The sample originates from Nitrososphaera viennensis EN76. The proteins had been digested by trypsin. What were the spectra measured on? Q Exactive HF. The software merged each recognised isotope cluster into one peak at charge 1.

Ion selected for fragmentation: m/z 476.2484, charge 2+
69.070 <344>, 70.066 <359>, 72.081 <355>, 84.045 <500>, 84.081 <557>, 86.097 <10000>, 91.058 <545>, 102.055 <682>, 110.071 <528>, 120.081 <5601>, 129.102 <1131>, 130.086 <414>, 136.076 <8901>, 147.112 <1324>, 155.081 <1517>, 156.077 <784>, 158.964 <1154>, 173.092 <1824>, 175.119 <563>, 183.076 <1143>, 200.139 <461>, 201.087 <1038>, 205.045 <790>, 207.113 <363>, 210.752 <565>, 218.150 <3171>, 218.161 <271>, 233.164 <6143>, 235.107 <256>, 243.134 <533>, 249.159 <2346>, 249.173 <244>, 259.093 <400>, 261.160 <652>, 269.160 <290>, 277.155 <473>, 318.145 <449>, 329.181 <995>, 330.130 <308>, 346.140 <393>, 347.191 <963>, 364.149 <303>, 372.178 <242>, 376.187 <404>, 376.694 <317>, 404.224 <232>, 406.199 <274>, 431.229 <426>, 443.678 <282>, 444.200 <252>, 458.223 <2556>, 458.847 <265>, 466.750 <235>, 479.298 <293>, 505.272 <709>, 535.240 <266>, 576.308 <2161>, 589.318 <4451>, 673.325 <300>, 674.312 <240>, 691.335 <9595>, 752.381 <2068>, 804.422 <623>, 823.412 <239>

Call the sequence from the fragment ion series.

The precursor m/z of 476.2484 at charge 2+ translates to a neutral mass of 950.482 Da.

Starting from water plus a proton (19.018), the y series reads from the C-terminus:
y1 175.119: +156.101 = R
y3 404.224: +229.105 = perhaps Q + T (order unknown)
y4 505.272: +101.048 = T
y5 576.308: +71.036 = A
y6 691.335: +115.027 = D
y7 804.422: +113.087 = L/I
From the end of the y ladder to the whole peptide (MH+): 147.07 = F

Series: b; read from: N-terminus; start: a proton (1.007):
b2 261.160: +260.153 = perhaps F + L/I (order unknown)
b3 376.187: +115.027 = D

Sequence with mass gaps: FLDAT{229.105}R. L stands for leucine or isoleucine, which have the same mass.

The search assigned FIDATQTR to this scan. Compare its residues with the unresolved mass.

229.105 Da is QT, whose residues add up to 229.106.
The peptide's calculated mass is 950.482 Da.

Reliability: 0.99
Ions assigned:
- 86.097: immonium L/I
- 691.335: y6+
- 233.164: a2+
- 120.081: immonium F
- 576.308: y5+
- 173.092: AT internal
- 155.081: AT-H2O internal
- 505.272: y4+
- 261.160: b2+
- 804.422: y7+
- 175.119: y1+
- 84.045: immonium Q-NH3
- 376.187: b3+
- 673.325: y6-H2O+
- 674.312: y6-NH3+
- 404.224: y3+